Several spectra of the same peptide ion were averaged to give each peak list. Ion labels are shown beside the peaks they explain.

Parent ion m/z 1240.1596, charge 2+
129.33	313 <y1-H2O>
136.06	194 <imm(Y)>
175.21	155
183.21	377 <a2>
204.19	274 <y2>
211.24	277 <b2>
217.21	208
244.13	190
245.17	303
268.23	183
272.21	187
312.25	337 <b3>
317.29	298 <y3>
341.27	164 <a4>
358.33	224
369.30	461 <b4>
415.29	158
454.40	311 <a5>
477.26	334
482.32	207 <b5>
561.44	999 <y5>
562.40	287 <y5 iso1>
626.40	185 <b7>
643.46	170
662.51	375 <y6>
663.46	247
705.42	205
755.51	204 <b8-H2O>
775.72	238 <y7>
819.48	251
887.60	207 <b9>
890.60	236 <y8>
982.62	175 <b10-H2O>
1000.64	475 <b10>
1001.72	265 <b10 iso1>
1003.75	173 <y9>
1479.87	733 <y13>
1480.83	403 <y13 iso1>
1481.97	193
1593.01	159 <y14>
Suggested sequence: PITGIGSFNLPTYDIDITPFLGK, probability 0.99
Elemental formula: C117H179N25O34; Calculated monoisotopic mass: 2478.3046 Da; Share of listed intensity explained: 73%; Order not fixed by the main ion series: P1-I2, G6-S7, F8-N9, P11-D14, P19-F20, G22-K23

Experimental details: The sample was prepared from Zea mays. MS2 fragmentation method: HCD. Low-resolution MS/MS; allow 0.5 m/z on fragment masses.